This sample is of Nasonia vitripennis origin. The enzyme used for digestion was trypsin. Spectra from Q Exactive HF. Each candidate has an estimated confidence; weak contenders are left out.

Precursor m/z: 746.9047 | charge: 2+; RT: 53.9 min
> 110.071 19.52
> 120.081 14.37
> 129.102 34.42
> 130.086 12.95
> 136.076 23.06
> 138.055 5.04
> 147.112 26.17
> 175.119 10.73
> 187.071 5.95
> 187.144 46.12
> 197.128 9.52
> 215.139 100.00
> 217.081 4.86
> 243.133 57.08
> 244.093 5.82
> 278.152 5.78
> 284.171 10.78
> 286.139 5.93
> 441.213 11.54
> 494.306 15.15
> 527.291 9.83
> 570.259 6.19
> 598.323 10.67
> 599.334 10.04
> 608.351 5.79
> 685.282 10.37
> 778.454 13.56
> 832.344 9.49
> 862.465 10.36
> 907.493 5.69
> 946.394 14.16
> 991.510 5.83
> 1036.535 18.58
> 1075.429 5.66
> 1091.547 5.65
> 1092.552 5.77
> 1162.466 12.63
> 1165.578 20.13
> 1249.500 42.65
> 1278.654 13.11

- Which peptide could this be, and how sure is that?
  TLIEEEGLNPLHK [99%]

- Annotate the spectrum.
  m/z 110.071: immonium H
m/z 129.102: y1-18
m/z 130.086: y1-17
m/z 147.112: y1
m/z 187.071: int. EG
m/z 187.144: a2
m/z 197.128: b2-18
m/z 215.139: b2
m/z 284.171: y2
m/z 494.306: y4
m/z 608.351: y5
m/z 778.454: y7
m/z 907.493: y8
m/z 1036.535: y9
m/z 1165.578: y10
m/z 1278.654: y11
Another precursor seems to contribute: LESSENFDEYMK/2 at m/z 746.32, with b2 243.133, y2 278.152, y3 441.213, y4 570.259, y5 685.282, y7 946.394, y8 1075.429, y9 1162.466, y10 1249.500